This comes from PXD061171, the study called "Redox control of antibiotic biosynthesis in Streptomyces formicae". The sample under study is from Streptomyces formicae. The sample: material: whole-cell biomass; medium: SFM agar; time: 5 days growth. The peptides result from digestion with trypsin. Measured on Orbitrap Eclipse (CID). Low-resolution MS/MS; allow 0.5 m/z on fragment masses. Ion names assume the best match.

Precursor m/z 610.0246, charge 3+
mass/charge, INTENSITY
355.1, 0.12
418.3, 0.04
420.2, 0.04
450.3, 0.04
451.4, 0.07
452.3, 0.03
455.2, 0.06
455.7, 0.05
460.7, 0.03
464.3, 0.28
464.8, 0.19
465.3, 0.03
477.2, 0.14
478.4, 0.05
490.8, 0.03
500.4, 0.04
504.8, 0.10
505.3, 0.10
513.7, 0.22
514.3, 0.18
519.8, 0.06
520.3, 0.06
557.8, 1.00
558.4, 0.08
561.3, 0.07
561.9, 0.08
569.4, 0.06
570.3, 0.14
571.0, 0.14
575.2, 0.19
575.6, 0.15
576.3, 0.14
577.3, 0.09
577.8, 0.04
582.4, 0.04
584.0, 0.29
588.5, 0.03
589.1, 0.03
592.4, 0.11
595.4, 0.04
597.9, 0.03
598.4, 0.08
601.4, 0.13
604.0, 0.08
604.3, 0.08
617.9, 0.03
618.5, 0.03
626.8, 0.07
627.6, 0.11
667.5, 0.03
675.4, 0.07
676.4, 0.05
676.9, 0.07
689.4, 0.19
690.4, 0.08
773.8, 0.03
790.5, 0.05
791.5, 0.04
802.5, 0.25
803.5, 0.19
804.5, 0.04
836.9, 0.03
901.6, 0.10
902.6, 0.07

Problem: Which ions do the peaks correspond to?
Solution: b1+ (418.3); y4+ (420.2); y9++ (451.4); b6++ (464.3); y5+ (477.2); y5+ isotope (478.4); b7-H2O++ (504.8); b2+ (505.3); b7++ (513.7); y10++ (519.8); b3-H2O+ or y6-H2O+ (558.4); b8++ (570.3); b4+ (675.4); y7+ (689.4); y7+ isotope (690.4); b5+ (790.5); y8+ (802.5); y9+ (901.6); y9+ isotope (902.6)

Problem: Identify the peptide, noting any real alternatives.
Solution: (+304.21)-LSAVDHVILVGGSTR
How sure: confident, 99%
Lower-ranked matches: none

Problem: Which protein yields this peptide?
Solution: Chaperone protein DnaK (dnaK, A0A291QK95), residues 307 to 321.

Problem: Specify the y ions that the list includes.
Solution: y4, y5, y7, y8, y9 and y10.